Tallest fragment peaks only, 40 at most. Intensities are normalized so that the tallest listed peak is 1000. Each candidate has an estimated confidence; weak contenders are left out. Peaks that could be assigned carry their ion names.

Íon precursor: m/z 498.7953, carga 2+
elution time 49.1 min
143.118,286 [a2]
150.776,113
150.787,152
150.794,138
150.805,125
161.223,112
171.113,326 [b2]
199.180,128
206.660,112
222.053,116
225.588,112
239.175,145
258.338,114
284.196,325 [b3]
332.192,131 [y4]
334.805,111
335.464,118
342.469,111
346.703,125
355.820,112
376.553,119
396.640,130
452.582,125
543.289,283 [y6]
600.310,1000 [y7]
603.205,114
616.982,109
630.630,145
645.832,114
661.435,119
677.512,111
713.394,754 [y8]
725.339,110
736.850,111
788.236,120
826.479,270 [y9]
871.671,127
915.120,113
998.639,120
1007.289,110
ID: VAILGPNGAGK
Conf.: 0.99
Calculated monoisotopic mass: 995.5764 Da | Mass error: -0.3 ppm | Explained intensity: 47% | Order not shown by the fragments: V1-A2, P6-N7, G8-K11

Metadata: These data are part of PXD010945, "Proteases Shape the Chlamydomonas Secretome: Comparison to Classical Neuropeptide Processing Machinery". In terms of species, the sample is from Chlamydomonas reinhardtii. Sample details: material: soluble secretome of mating gametes; extract: SDS-PAGE gel slice, tryptic digest. The digesting enzyme was trypsin. Run on Orbitrap Fusion.